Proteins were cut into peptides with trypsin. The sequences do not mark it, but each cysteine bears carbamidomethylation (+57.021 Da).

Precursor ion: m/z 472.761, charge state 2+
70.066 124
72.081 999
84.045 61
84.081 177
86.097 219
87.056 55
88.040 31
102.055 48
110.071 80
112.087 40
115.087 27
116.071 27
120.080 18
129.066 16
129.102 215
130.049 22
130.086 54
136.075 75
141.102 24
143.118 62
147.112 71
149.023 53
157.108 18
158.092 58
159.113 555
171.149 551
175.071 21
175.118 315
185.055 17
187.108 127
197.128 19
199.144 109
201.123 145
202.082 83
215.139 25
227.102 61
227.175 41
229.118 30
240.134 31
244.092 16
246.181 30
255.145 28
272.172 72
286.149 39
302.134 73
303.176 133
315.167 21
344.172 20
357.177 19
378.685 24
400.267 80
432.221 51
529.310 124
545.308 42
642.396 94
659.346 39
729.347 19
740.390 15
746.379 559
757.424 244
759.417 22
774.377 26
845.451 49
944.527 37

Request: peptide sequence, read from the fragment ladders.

Precursor at m/z 472.761 and 2+, hence neutral mass 943.507 Da.

y series (read from the C-terminus; start 19.018, water plus a proton):
y1 175.118: +156.100 = R
y2 303.176: +128.058 = Q
y3 432.221: +129.045 = E
y4 545.308: +113.087 = L/I
y5 659.346: +114.038 = N
y6 746.379: +87.033 = S
y7 845.451: +99.072 = V
From: last y ion; to: whole peptide (MH+); difference: 99.06 = V

The match is VVSNIEQR (calculated mass 943.509 Da). Caveat: nothing in these steps tells L from I.

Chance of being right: 0.99
Peaks accounted for:
imm V: 72.081
y6+: 746.379
VS-CO internal: 159.113
a2+: 171.149
y1+: 175.118
imm L/I: 86.097
y2+: 303.176
VS internal: 187.108
b2+: 199.144
SN internal: 202.082
imm E-H2O: 84.045
y1-NH3+: 158.092
imm N: 87.056
y3+: 432.221
y7+: 845.451
imm E: 102.055
y4+: 545.308
imm R-NH3: 112.087
y5+: 659.346
y2-NH3+: 286.149
SNI internal: 315.167
y6-NH3+: 729.347
NIE internal: 357.177
y1-H2O+: 157.108